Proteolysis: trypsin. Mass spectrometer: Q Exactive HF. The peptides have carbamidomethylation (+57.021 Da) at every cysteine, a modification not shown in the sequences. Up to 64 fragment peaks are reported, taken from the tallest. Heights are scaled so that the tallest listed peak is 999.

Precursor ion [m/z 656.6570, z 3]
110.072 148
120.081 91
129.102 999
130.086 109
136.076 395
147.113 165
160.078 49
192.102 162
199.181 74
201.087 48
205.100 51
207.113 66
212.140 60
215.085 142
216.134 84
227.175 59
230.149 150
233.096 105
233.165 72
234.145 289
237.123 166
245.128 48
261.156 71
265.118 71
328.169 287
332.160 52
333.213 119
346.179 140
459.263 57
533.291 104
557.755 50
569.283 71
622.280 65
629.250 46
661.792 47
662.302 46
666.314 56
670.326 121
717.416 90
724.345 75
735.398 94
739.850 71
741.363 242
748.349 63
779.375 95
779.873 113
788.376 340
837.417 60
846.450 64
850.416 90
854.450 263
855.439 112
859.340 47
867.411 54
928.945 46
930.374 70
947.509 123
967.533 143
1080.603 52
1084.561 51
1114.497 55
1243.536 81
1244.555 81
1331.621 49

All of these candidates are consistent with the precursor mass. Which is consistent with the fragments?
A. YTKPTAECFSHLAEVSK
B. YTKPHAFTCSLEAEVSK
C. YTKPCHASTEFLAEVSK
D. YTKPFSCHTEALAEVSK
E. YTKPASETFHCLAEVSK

Answer: D

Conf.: 0.99
Assignments:
mz,ion
110.072,imm. H
120.081,imm. F
129.102,y1-18
130.086,y1-17
136.076,imm. Y
147.113,y1
216.134,y2-18
234.145,y2
237.123,a2
265.118,b2
332.160,internal-PFS
333.213,y3
533.291,y5
629.250,internal-PFSCH
661.792,b11^2
666.314,y12^2
717.416,y7
739.850,y13^2
779.375,y14-18^2
779.873,y14-18^2 isotope
788.376,y14^2
846.450,y8
947.509,y9
1084.561,y10
1331.621,y12